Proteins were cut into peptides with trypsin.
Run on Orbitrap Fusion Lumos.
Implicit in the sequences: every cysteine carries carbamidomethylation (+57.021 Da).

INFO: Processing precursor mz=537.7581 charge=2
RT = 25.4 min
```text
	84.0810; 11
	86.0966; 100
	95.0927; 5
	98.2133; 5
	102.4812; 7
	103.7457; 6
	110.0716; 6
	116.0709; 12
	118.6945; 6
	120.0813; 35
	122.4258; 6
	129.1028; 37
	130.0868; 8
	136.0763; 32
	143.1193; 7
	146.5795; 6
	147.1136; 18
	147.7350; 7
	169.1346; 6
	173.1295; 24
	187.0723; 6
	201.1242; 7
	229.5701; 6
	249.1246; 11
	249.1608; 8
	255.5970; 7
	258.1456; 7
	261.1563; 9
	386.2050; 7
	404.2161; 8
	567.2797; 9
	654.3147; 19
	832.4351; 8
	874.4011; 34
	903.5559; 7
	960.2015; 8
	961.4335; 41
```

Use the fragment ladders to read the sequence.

From precursor m/z 537.7581 and charge 2+, the neutral mass comes to 1073.502 Da.

With water plus a proton (19.018) as the starting point, the y ladder from the C-terminus reads:
y1 147.1136: +128.0958 = K
y2 261.1563: +114.0427 = N
y3 404.2161: +143.0598 = E(+14.02)
y4 567.2797: +163.0636 = Y
y5 654.3147: +87.0350 = S
y7 874.4011: +220.0864 = a mass that would fit G + Y
y8 961.4335: +87.0324 = S
From the last y ion up to MH+: 113.08 = L/I

Beginning at a proton (1.007), read the b ions from the N-terminus:
b2 201.1242: +200.1169 = a mass that would fit L/I + S, or T + V
b3 258.1456: +57.0214 = G

From b 258.1456, y 654.3147 and the neutral mass: 163.06 = Y

Result: ISGYSYE(me)NK, 1073.503 Da (calculated). Telling L from I takes more than these masses.

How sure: probable, 90%
Peak annotations: 84.0810 immonium K-NH3 | 86.0966 immonium L/I | 129.1028 y1-H2O | 130.0868 y1-NH3 | 136.0763 immonium Y | 147.1136 y1 | 173.1295 a2 | 201.1242 b2 | 258.1456 b3 | 261.1563 y2 | 386.2050 y3-H2O | 404.2161 y3 | 567.2797 y4 | 654.3147 y5 | 874.4011 y7 | 961.4335 y8